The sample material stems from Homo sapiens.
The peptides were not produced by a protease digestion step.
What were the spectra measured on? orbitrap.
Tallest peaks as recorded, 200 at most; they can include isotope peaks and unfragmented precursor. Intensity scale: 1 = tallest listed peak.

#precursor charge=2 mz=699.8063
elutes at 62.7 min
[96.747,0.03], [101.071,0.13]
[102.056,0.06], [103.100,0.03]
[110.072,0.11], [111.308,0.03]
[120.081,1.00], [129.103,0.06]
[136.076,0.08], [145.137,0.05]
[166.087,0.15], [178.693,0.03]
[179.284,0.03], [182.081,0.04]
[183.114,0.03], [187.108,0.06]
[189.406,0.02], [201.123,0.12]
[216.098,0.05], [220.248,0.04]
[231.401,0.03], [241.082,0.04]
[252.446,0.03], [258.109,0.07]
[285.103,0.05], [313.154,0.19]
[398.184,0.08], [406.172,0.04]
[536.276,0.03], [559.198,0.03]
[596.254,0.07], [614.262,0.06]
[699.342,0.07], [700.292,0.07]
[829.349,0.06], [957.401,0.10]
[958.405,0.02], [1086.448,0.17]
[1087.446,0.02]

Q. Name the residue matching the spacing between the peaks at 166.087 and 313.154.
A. Observed 147.067, residue mass 147.068, matched to phenylalanine (F).

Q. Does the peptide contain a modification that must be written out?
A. Yes. Modification(s): oxidation on M1.

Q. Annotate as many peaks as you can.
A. y1+ 166.09, y2+ 313.15, b2+ 285.10, b3+ 398.18, b5+ 614.26, b7+ 829.35, b8+ 957.40, b9+ 1086.45, b5-H2O+ 596.25, b7-H2O++ 406.17, int(IS) 201.12, int(SQ) 216.10, int(QE) 258.11, Q immonium 101.07, E immonium 102.06, H immonium 110.07, F immonium 120.08, b8+ iso1 958.41, b9+ iso1 1087.45

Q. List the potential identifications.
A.
* M[+15.9949]HISESQQEFF: 0.99

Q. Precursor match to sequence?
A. Theoretical m/z 699.8034; mass error +4.2 ppm.

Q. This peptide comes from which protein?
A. Uncharacterized protein C1orf21 (C1orf21, Q9H246), residues 90 to 100.